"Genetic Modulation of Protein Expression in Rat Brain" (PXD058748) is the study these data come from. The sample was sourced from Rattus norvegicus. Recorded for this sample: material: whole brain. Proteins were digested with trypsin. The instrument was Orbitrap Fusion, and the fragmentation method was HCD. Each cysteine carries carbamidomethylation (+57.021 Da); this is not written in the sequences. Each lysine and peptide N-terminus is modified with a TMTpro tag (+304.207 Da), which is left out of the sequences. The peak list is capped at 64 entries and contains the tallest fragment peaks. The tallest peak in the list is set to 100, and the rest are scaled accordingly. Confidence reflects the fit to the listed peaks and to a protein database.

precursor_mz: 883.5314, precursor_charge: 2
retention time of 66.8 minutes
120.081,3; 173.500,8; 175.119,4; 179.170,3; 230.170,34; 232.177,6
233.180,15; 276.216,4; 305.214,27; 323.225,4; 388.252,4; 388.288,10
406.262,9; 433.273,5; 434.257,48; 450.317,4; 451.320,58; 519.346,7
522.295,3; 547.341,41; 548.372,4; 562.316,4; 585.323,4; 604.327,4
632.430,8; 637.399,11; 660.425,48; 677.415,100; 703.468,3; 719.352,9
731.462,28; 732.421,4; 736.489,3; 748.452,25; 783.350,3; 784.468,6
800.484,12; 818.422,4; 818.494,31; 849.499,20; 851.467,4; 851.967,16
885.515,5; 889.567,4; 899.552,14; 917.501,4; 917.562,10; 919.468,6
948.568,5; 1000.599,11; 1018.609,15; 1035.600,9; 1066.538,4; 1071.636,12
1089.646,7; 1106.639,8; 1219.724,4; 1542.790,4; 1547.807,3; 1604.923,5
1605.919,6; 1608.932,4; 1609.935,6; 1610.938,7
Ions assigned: 677.415 [y3]; 451.320 [y1]; 434.257 [b1]; 660.425 [b3]; 547.341 [b2]; 818.494 [b5]; 731.462 [b4]; 305.214 [cleaved tag]; 748.452 [y4]; 849.499 [y5]; 1018.609 [b7]; 899.552 [b6-H2O]; 800.484 [b5-H2O]; 1071.636 [b8-H2O]; 1000.599 [b7-H2O]; 917.562 [b6]; 406.262 [a1]; 1035.600 [y7]; 1106.639 [y8]; 632.430 [a3]; 1089.646 [b8]; 519.346 [a2]; 948.568 [y6]; 889.567 [a6]; 1219.724 [y9]; 703.468 [a4]
Potential peptides:
1. ELLASVTAPEK [0.99]
Elemental formula: C67[13C]14H138N14[15N]4O24
Error: +0.0 ppm
Matched intensity: 70%
Bonds covered: 9 of 10
Protein: Alpha-2 antiplasmin (Serpinf1, Q68G45)
Location: 124-134
Taxon: Rattus norvegicus
Measured neutral mass: 1765.048 Da